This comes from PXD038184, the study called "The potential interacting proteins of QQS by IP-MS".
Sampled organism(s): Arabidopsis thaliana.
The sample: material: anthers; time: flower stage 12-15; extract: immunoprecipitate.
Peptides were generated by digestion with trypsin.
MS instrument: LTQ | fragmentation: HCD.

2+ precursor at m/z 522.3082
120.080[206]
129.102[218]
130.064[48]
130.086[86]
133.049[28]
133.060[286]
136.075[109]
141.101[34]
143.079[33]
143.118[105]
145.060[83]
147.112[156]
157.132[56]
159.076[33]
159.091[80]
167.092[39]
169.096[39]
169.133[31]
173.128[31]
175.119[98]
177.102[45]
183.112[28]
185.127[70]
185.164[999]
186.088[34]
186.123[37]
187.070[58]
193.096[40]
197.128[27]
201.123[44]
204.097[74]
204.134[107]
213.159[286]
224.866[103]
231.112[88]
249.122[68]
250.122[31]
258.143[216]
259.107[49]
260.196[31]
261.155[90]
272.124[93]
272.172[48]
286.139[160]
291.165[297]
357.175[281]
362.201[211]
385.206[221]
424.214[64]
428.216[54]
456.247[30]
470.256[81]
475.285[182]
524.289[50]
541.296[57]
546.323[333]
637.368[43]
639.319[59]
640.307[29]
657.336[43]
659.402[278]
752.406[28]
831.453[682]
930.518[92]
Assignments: 147.112 (y1), 204.134 (y2), 291.165 (y3), 362.201 (y4), 475.285 (y5), 546.323 (y6), 659.402 (y7), 831.453 (y8), 930.518 (y9), 213.159 (b2), 385.206 (b3), 129.102 (y1-H2O), 130.086 (y1-NH3), 186.123 (y2-H2O), 185.164 (a2), 145.060 (internal SG), 157.132 (internal LA-CO), 159.076 (internal AS), 185.127 (internal LA), 258.143 (internal D(+57.02)L-CO), 272.124 (internal VD(+57.02)), 286.139 (internal D(+57.02)L), 357.175 (internal D(+57.02)LA), 470.256 (internal D(+57.02)LAL)
Potential peptides:
1. LVD(+57.02)LALASGK [0.90]
PTMs: carbamidomethylation on D3 | Chemical formula: C46H82N12O15 | Calculated monoisotopic mass: 1042.6023 Da | Share of listed intensity explained: 68% | Measured neutral mass: 1042.602 Da | Order not shown by the fragments: none